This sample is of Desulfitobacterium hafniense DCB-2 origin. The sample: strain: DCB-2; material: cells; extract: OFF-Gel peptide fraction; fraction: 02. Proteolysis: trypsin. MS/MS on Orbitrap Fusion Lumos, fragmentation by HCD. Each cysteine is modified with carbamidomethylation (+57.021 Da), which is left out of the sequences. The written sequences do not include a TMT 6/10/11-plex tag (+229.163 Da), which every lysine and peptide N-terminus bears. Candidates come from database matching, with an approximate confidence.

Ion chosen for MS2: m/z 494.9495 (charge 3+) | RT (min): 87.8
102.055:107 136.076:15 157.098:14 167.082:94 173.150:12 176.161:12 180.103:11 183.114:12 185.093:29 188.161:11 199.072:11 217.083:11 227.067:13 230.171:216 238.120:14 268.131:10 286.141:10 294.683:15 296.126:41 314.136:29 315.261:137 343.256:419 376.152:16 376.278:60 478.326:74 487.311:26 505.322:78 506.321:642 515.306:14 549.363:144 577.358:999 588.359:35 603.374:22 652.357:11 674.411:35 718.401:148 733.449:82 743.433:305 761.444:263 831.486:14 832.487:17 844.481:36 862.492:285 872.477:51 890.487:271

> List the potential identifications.
1. LPYDLM(ox)EK, probability 98%

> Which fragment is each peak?
102.055: immonium E | 136.076: immonium Y | 230.171: cleaved tag | 315.261: a1 | 343.256: b1 | 376.278: y1 | 487.311: y2-H2O | 505.322: y2 | 588.359: y3-CH4SO | 603.374: b3 | 652.357: y3 | 718.401: b4 | 831.486: b5

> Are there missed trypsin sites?
There are none.

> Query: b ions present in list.
b1, b3, b4 and b5.

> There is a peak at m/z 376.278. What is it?
The ion at m/z 376.278 is y1, corresponding to the last residue (K), charge 1+.